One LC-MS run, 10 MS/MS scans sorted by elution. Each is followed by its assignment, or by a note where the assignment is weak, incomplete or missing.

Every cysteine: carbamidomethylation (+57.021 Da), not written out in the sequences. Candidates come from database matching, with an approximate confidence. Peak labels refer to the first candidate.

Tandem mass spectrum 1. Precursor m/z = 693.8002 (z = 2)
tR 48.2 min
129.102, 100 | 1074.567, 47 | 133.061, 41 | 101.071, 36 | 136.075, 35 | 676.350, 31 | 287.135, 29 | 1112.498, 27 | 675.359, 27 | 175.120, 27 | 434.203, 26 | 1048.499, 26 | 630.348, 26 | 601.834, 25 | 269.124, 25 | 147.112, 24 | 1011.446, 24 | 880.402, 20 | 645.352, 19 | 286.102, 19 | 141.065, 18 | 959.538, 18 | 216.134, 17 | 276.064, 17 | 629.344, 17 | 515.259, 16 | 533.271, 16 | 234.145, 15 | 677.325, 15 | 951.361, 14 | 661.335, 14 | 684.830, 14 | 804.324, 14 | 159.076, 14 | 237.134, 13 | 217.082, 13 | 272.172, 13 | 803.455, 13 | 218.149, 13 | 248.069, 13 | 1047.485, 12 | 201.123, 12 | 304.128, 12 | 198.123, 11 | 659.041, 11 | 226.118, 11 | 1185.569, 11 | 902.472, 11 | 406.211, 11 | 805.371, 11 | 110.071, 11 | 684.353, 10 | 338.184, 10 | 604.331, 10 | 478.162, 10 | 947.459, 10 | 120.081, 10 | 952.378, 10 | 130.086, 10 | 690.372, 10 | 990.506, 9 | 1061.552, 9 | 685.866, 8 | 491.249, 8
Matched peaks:
mz,ion
133.061,y1 +N
159.076,b2 +GT
287.135,b3 +Q
434.203,b4 +F
533.271,b5 +V
217.082,y2-NH3
478.162,y4-NH3
141.065,b2-H2O
269.124,b3-H2O
515.259,b5-H2O
406.211,a4
101.071,immonium Q
120.081,immonium F
Assignment: GTQFVSNASCTTN
Estimated probability: 99%
Modified residues: only the fixed ones; Backbone bonds with an ion: 5 of 12; Cleavage: one end was not made by the enzyme

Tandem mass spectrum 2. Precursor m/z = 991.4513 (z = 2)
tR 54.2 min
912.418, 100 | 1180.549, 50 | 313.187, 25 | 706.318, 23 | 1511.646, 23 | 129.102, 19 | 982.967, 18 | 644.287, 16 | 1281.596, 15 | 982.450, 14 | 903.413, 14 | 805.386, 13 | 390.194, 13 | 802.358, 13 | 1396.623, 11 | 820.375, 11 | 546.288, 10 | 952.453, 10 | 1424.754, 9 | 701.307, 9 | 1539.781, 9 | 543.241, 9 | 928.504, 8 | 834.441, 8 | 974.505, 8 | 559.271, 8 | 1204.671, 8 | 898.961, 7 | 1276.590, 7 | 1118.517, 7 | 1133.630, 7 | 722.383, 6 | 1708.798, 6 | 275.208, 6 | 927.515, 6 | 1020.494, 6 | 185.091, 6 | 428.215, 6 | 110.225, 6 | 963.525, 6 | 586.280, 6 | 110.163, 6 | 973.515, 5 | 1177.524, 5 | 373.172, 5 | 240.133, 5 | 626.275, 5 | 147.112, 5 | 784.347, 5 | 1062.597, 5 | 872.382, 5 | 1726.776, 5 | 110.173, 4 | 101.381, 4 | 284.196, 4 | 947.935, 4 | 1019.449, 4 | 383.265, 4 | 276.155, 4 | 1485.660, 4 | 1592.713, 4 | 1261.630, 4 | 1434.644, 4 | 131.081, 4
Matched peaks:
mz,ion
147.112,y1 +K
276.155,y2 +E
390.194,y3 +N
546.288,y5 +GV
706.318,y6 +C
805.386,y7 +V
952.453,y8 +F
1180.549,y10 +PM
1281.596,y11 +T
1396.623,y12 +D
1511.646,y13 +D
820.375,y14^2 +K
1726.776,y15 +S
912.418,y16^2 +P
947.935,y17^2 +A
586.280,b6
701.307,b7 +D
802.358,b8 +T
1177.524,b11 +PMF
1276.590,b12 +V
1592.713,b15 +CGV
129.102,y1-H2O
373.172,y3-NH3
903.413,y16-H2O^2
784.347,b8-H2O
131.081,a2
982.450,precursor-H2O^2
185.091,PS internal
313.187,PSK internal
428.215,PSKD internal
543.241,PSKDD internal
644.287,PSKDDT internal
Assignment: SAPSKDDTPMFVCGVNEK
Estimated probability: 99%
Modified residues: only the fixed ones; Backbone bonds with an ion: 15 of 17; Cleavage: one end was not made by the enzyme

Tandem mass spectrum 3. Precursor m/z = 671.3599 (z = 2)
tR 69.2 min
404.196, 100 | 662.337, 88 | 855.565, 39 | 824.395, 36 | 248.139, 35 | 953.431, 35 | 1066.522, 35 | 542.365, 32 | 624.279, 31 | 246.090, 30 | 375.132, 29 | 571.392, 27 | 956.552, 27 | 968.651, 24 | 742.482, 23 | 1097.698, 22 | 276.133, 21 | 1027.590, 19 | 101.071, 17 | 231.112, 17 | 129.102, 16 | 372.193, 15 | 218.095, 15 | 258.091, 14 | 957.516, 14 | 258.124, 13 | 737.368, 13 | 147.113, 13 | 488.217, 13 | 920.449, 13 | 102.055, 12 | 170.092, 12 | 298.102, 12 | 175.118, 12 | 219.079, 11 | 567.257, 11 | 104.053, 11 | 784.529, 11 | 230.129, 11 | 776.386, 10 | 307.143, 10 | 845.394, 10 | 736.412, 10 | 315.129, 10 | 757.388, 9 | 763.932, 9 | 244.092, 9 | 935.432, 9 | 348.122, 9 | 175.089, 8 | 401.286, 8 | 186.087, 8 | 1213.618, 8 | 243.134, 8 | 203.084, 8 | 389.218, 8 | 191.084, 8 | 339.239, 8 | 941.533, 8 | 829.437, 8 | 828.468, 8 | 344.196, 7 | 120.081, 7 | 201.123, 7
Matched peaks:
mz,ion
175.118,y1 +R
401.286,y3 +LL
571.392,y5 +GL
956.552,y9
1027.590,y10 +A
186.087,b2 +QG
315.129,b3 +E
298.102,b3-NH3
101.071,a1
102.055,immonium E
Assignment: QGEAGDNVGLLLR
Estimated probability: 80%

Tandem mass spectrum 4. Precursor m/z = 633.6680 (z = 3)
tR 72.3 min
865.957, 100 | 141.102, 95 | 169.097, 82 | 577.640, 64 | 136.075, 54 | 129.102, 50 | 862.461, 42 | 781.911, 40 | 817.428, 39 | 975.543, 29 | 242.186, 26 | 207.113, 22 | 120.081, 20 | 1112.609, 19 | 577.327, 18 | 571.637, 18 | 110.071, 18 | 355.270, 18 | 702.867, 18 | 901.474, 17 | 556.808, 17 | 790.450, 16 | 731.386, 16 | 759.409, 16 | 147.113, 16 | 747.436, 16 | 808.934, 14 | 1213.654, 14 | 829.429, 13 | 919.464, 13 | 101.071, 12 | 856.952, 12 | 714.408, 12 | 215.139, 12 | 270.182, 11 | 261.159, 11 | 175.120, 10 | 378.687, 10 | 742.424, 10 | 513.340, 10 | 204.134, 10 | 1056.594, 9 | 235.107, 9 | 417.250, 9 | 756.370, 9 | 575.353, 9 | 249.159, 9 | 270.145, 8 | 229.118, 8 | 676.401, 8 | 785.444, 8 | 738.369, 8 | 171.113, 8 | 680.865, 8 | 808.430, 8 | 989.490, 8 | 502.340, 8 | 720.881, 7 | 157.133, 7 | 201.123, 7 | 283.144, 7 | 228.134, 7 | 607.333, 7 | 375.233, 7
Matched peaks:
mz,ion
175.120,y1 +R
375.233,y3 +LS
575.353,y5 +TV
676.401,y6 +T
747.436,y7 +A
862.461,y8 +D
975.543,y9 +L
1112.609,y10 +H
556.808,y10^2
1213.654,y11 +T
607.333,y11^2
680.865,y12^2 +F
731.386,y13^2 +T
781.911,y14^2 +T
817.428,y15^2 +A
865.957,y16^2 +P
577.640,y16^3
901.474,y17^2 +A
169.097,b2 +PA
808.430,y15-H2O^2
856.952,y16-H2O^2
141.102,a2
201.123,TV internal
229.118,LD internal
270.145,PAT internal
110.071,immonium H
120.081,immonium F
808.934,y15-H2O^2 isotope
Assignment: PAPATTFTHLDATTVLSR
Estimated probability: 99%
Modified residues: none; Backbone bonds with an ion: 15 of 17; Cleavage: one end was not made by the enzyme

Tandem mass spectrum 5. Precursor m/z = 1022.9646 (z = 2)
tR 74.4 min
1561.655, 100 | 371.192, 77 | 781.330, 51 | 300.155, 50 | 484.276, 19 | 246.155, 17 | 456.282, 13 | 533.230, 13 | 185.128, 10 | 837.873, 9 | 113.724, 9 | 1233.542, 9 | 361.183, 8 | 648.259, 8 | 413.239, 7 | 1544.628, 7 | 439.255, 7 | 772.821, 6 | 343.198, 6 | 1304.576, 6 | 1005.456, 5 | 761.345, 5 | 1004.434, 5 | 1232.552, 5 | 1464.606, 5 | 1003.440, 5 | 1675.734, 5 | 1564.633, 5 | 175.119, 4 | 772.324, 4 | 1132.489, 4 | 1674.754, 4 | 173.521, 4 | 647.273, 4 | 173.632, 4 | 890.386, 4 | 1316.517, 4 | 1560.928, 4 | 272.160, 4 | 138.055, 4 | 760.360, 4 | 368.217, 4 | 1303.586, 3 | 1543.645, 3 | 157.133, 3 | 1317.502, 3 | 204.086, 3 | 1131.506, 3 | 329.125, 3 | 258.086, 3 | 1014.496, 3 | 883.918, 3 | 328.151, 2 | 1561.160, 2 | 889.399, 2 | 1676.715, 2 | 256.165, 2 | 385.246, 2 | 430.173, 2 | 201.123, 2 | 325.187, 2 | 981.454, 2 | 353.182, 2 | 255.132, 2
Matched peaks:
mz,ion
175.119,y1 +R
246.155,y2 +A
361.183,y3 +D
533.230,y5 +GD
648.259,y6 +N(+0.98)
761.345,y7 +L
890.386,y8 +E
1004.434,y9 +N
1132.489,y10 +Q
1233.542,y11 +T
1304.576,y12 +A
1464.606,y13 +C
1561.655,y14 +P
781.330,y14^2
1674.754,y15 +L
837.873,y15^2
300.155,b3 +ADI
371.192,b4 +A
484.276,b5 +L
1543.645,y14-H2O
1544.628,y14-NH3
772.324,y14-H2O^2
772.821,y14-NH3^2
353.182,b4-H2O
272.160,a3
343.198,a4
456.282,a5
157.133,IA-CO internal
185.128,IA internal
413.239,DIAL internal
430.173,PCAT internal
Assignment: ADIALPCATQNELN(+0.98)GDDAR
Estimated probability: 95%
Modified residues: deamidation on N14; Backbone bonds with an ion: 15 of 18

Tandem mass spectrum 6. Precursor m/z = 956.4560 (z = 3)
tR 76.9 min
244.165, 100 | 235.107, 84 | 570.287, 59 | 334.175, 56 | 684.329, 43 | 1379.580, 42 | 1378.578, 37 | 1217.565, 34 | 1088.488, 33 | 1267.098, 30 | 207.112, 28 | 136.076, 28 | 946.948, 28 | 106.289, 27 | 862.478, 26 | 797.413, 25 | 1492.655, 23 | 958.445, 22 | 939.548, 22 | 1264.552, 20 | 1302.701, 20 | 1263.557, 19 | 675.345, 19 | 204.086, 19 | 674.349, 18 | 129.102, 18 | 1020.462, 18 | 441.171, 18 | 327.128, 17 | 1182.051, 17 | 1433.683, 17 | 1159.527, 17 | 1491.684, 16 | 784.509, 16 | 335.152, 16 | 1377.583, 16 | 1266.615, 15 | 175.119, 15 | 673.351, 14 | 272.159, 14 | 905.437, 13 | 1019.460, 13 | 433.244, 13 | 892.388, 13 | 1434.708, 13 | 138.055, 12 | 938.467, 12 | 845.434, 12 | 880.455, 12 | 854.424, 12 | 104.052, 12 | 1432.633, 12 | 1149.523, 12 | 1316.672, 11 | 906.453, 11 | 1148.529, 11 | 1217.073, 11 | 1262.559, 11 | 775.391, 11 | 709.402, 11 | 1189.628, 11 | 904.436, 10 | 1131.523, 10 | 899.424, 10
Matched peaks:
mz,ion
244.165,y2 +PK
570.287,y5 +PND
684.329,y6 +N
797.413,y7 +I
1088.488,y9 +MC
1159.527,y10 +A
1432.633,y13 +GDT
1217.073,y22^2
235.107,b2 +YA
334.175,b3 +V
433.244,b4 +V
862.478,b8
1189.628,b11 +PET
1302.701,b12 +I
1148.529,b21^2
129.102,y1-H2O
207.112,a2
272.159,VAT internal
327.128,PND internal
441.171,NPND internal
104.052,immonium M
136.076,immonium Y
1217.565,y22^2 isotope
Assignment: YAVVATTRPETIMGDTAMCINPNDPK selected as M+2
Estimated probability: 99%
Modified residues: only the fixed ones; Backbone bonds with an ion: 13 of 25

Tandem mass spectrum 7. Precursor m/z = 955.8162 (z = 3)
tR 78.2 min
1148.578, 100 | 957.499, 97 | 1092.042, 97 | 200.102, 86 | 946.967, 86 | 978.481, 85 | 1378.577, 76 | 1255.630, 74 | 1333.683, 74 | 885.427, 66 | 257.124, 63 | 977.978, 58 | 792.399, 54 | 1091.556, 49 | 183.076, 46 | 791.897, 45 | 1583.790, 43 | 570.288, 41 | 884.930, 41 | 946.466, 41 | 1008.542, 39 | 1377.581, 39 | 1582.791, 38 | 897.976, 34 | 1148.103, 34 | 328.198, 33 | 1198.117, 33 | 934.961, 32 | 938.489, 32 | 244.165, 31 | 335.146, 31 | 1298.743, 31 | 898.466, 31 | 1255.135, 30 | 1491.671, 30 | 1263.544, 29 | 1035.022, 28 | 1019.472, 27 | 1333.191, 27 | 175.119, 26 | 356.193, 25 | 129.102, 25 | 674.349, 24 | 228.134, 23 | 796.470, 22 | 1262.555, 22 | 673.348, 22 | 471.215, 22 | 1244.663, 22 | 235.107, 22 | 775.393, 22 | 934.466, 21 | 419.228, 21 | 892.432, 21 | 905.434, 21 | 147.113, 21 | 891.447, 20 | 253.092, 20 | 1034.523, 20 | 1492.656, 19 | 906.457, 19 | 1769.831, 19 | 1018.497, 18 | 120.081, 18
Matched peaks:
mz,ion
147.113,y1 +K
796.470,y7
1008.542,y9 +PD
1582.791,y14
791.897,y14^2
884.930,y16^2 +GE
934.466,y17^2 +V
977.978,y18^2 +S
1034.523,y19^2 +L
1092.042,y20^2 +N(+0.98)
1148.578,y21^2 +I
1198.117,y22^2 +V
1255.630,y23^2 +D
1333.683,y25^2 +GV
200.102,b2 +AQ
257.124,b3 +G
356.193,b4 +V
471.215,b5 +D
570.288,b6 +V
129.102,y1-H2O
183.076,b2-NH3
328.198,a4
120.081,immonium F
792.399,y14^2 isotope
885.427,y16^2 isotope
934.961,y17^2 isotope
978.481,y18^2 isotope
1035.022,y19^2 isotope
1583.790,y14 isotope
Assignment: AQGVDVIN(+0.98)LSVGEPDFNTPDHIKEAAK
Estimated probability: 75%
Lower-ranked matches: AQGVDVINLSVGEPDFN(+0.98)TPDHIKEAAK (10%)
Too few site-determining ions to place the modification firmly.

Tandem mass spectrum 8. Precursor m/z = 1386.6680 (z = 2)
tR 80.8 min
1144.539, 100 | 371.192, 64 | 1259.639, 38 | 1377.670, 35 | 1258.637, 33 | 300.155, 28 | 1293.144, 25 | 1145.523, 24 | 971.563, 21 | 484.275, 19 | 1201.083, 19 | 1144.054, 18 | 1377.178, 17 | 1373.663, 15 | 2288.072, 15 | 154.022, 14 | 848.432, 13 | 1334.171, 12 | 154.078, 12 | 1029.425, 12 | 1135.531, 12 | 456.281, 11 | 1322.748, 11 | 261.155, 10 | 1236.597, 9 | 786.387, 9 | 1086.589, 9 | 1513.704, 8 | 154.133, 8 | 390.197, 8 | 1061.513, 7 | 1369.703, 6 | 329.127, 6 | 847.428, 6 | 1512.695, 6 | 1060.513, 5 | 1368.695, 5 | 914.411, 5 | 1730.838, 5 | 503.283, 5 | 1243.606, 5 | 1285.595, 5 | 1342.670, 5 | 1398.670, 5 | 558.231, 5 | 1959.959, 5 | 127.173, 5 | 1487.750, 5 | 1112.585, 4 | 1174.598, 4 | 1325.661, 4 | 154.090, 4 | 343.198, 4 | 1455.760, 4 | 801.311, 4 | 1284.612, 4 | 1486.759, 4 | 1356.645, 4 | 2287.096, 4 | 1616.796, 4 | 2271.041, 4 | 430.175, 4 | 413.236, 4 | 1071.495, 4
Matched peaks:
mz,ion
261.155,y2 +NK
390.197,y3 +E
503.283,y4 +I
971.563,y8
1086.589,y9 +D
1258.637,y11 +GD
1373.663,y12 +N(+0.98)
1486.759,y13 +L
300.155,b3 +ADI
371.192,b4 +A
484.275,b5 +L
1512.695,b14
1356.645,y12-NH3
343.198,a4
456.281,a5
329.127,PCA internal
413.236,DIAL internal
430.175,PCAT internal
558.231,PCATQ internal
1259.639,y11 isotope
1487.750,y13 isotope
1513.704,b14 isotope
Assignment: ADIALPCATQNELN(+0.98)GDDARQLIENK selected as M+2
Estimated probability: 90%
Modified residues: deamidation on N14; Backbone bonds with an ion: 11 of 24

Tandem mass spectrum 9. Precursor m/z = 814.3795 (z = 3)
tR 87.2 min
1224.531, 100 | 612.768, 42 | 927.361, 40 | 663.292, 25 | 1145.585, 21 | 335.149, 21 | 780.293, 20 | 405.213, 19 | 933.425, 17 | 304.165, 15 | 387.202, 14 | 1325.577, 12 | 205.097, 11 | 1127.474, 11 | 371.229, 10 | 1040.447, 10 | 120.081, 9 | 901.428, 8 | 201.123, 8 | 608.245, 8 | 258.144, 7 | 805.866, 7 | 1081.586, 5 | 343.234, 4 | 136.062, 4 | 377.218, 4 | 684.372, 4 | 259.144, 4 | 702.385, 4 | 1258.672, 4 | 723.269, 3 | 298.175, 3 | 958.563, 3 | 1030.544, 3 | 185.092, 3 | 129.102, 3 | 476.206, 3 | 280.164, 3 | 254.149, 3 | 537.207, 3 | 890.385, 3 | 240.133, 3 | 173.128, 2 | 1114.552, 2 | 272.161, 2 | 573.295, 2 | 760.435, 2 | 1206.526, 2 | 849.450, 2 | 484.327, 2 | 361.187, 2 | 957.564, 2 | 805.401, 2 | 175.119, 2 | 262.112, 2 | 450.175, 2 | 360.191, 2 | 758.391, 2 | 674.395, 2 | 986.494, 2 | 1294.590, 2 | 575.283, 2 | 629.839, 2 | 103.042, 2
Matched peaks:
mz,ion
175.119,y1 +R
933.425,y15^2
476.206,b4
575.283,b5 +V
901.428,y15-CH4SO^2
120.081,immonium F
Assignment: VDFNVPLDENFNITDDNRM(+15.99)R selected as M+1
Estimated probability: 25%
Lower-ranked matches: VDFNVP(+15.99)LDENFNITDDNRMR selected as M+1 (5%)
Too few site-determining ions to place the modification firmly.

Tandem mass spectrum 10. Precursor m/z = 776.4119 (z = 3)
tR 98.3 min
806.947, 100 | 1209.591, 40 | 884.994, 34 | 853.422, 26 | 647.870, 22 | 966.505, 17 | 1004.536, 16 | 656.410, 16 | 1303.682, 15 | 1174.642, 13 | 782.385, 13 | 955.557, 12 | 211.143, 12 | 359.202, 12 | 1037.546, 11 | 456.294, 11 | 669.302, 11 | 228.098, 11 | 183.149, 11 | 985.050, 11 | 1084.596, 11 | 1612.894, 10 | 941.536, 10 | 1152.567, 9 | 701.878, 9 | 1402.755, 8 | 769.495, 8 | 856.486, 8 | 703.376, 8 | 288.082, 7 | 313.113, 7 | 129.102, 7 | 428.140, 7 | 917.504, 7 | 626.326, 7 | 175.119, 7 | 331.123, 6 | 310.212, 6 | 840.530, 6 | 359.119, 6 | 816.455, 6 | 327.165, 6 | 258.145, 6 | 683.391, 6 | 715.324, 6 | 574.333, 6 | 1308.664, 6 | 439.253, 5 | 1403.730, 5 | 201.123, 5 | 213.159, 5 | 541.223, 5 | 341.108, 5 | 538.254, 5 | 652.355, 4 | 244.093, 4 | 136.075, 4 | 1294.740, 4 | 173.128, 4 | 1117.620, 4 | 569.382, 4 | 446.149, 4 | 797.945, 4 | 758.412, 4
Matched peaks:
mz,ion
175.119,y1 +R
359.202,y3 +PS
574.333,y5 +SK
703.376,y6 +E
816.455,y7 +I
917.504,y8 +T
1004.536,y9 +S
1117.620,y10 +L
1174.642,y11 +G
1303.682,y12 +E
1402.755,y13 +V
701.878,y13^2
1612.894,y15 +PI
806.947,y15^2
856.486,y16^2 +V
884.994,y17^2 +G
941.536,y18^2 +L
985.050,y19^2 +S
288.082,b3 +DN(+0.98)G
359.119,b4 +A
446.149,b5 +S
715.324,b8 +LGV
797.945,y15-H2O^2
341.108,b4-H2O
428.140,b5-H2O
541.223,b6-H2O
331.123,a4
173.128,SL-CO internal
183.149,PI-CO internal
201.123,SL internal
211.143,PI internal
213.159,IV internal
244.093,N(+0.98)GA internal
258.145,SLG internal
310.212,VPI internal
439.253,PIVE internal
Assignment: DN(+0.98)GASLGVPIVEGLSTIESKPSR
Estimated probability: 95%
Modified residues: deamidation on N2; Backbone bonds with an ion: 17 of 22

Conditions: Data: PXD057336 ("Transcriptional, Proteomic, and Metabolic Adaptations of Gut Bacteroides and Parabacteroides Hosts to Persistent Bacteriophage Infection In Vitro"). Peptides were generated by digestion with trypsin. Note that the data were acquired on Orbitrap Exploris 480 with HCD fragmentation.